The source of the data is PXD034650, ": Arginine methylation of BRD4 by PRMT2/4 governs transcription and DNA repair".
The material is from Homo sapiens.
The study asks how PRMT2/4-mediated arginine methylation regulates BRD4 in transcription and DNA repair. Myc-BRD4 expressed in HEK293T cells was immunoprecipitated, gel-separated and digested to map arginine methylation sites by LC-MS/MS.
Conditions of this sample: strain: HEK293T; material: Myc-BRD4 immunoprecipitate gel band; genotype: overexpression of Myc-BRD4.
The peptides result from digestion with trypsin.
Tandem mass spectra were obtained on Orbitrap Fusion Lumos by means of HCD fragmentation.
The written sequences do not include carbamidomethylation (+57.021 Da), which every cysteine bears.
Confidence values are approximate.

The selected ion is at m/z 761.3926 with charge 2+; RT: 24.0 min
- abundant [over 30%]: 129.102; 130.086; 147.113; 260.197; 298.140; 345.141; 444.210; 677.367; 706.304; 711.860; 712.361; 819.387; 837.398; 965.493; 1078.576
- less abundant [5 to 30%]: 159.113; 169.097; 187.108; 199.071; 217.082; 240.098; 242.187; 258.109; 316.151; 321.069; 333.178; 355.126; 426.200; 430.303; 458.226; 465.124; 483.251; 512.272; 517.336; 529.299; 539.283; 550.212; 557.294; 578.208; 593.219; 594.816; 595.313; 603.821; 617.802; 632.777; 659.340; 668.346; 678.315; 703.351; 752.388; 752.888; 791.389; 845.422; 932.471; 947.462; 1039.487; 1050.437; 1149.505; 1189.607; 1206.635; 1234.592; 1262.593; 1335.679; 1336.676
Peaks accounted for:
147.113,y1+
260.197,y2+
430.303,y4+
517.336,y5+
677.367,y6+
837.398,y7+
965.493,y8+
483.251,y8++
1078.576,y9+
1206.635,y10+
603.821,y10++
1335.679,y11+
668.346,y11++
711.860,y12++
187.108,b2+
316.151,b3+
444.210,b4+
557.294,b5+
845.422,b7+
1149.505,b10+
1262.593,b11+
129.102,y1-H2O+
130.086,y1-NH3+
242.187,y2-H2O+
819.387,y7-H2O+
1189.607,y10-NH3+
594.816,y10-H2O++
595.313,y10-NH3++
659.340,y11-H2O++
703.351,y12-NH3++
169.097,b2-H2O+
298.140,b3-H2O+
426.200,b4-H2O+
539.283,b5-H2O+
159.113,a2+
529.299,a5+
1234.592,a11+
752.388,prec-H2O++
199.071,SE-H2O internal
217.082,SE internal
240.098,EQ-H2O internal
258.109,EQ internal
321.069,CC internal
345.141,SEQ internal
458.226,SEQL internal
465.124,CCSG internal
712.361,y12++ isotope
752.888,prec-H2O++ isotope
1336.676,y11+ isotope
Matches:
1) VSEQLKCCSGILK 0.99
Chemical formula: C63H112N18O21S2; Backbone bonds with an ion: 12 of 12; Organism: Homo sapiens; Neutral mass: 1520.771 Da; Stretches of unproven order: none